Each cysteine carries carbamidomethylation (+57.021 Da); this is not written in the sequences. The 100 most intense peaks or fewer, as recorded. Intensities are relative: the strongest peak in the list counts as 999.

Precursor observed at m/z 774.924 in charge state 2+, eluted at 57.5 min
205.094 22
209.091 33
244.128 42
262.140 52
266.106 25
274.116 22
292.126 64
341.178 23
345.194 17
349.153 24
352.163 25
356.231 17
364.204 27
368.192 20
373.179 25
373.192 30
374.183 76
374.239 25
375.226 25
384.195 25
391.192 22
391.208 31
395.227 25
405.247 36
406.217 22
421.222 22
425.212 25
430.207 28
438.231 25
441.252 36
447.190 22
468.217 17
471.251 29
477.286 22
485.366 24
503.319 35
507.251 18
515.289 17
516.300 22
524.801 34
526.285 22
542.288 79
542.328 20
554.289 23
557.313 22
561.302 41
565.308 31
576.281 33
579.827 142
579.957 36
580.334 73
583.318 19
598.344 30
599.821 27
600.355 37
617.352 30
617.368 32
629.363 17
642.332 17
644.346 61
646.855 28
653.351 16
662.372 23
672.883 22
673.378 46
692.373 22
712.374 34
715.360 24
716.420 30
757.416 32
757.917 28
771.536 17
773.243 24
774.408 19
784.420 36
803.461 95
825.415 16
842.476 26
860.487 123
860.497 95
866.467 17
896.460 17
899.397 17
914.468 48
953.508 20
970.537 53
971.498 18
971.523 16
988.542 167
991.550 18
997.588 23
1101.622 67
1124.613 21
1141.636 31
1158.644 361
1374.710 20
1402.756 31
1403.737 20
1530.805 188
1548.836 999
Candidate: GFSVGLQGSVNKIDK [99%]
Calculated mass: 1547.8308 Da | Intensity explained: 58% | Order not fixed by the main ion series: G1-F2
Explained peaks: b2 at 205.094, y2-H2O at 244.128, y2 at 262.140, b3-H2O at 274.116, b3 at 292.126, int. NKI at 356.231, b4-H2O at 373.192, y3 at 375.226, b4 at 391.192, b5-H2O at 430.207, y4 at 503.319, b6 at 561.302, y11++ at 579.827, y11++ isotope at 580.334, y5 at 617.368, y12++ at 629.363, b13++ at 644.346, y13++ at 672.883, y6 at 716.420, y7 at 803.461, y8-H2O at 842.476, y8 at 860.487, b10-H2O at 914.468, y9-H2O at 970.537, y9-NH3 at 971.523, y9 at 988.542, y10 at 1101.622, y11-NH3 at 1141.636, y11 at 1158.644, b14 at 1402.756, parent at 1548.836

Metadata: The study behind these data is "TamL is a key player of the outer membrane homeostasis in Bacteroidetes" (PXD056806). The material is from Flavobacterium johnsoniae. Protein cleavage by trypsin. The experiment used timsTOF Pro as its mass spectrometer.